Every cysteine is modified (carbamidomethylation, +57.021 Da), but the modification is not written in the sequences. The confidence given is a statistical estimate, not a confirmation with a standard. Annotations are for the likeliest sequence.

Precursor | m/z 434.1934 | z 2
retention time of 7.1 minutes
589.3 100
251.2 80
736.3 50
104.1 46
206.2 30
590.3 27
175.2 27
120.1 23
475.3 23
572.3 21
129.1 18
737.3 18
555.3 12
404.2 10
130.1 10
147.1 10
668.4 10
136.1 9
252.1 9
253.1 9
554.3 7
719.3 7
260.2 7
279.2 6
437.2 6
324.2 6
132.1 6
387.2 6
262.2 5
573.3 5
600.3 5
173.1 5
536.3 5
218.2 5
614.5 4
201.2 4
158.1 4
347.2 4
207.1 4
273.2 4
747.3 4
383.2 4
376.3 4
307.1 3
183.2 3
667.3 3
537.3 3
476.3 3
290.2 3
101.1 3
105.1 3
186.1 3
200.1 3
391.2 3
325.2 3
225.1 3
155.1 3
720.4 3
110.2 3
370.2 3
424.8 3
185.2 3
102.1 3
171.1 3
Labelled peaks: 175.2 = y1 +R, 290.2 = y2 +D, 404.2 = y3 +N, 475.3 = y4 +A, 589.3 = y5 +N, 736.3 = y6 +F, 279.2 = b2 +MF, 273.2 = y2-NH3, 387.2 = y3-NH3, 572.3 = y5-NH3, 719.3 = y6-NH3, 376.3 = b3-NH3, 251.2 = a2, 120.1 = Imm-F, 476.3 = y4 M+1, 573.3 = y5-NH3 M+1, 590.3 = y5 M+1, 720.4 = y6-NH3 M+1, 737.3 = y6 M+1
Peptide matches:
* MFNANDR (99%)
PTMs: none | Monoisotopic mass: 866.3705 Da | Mass error: +2.0 ppm | Backbone bonds with an ion: 6 of 6 | Protein match: pyruvate, phosphate dikinase (Nmar_0951, A9A2D6) | Protein positions: 568-574 | Protein's organism: Nitrosopumilus maritimus | Precursor neutral mass: 866.372 Da

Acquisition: Sample from Nitrosopumilus maritimus SCM1. Mid-exponential cells; proteins extracted by modified bead-beating method, trypsin digested; LC-MS/MS on Dionex nanoLC coupled to Thermo Orbitrap Fusion. Conditions of this sample: strain: SCM1; material: whole cells; medium: trace metal clean medium with 1 mM ammonia. Protease for the digest: trypsin. MS instrument: Orbitrap Fusion. Fragment m/z values are accurate only to about 0.5.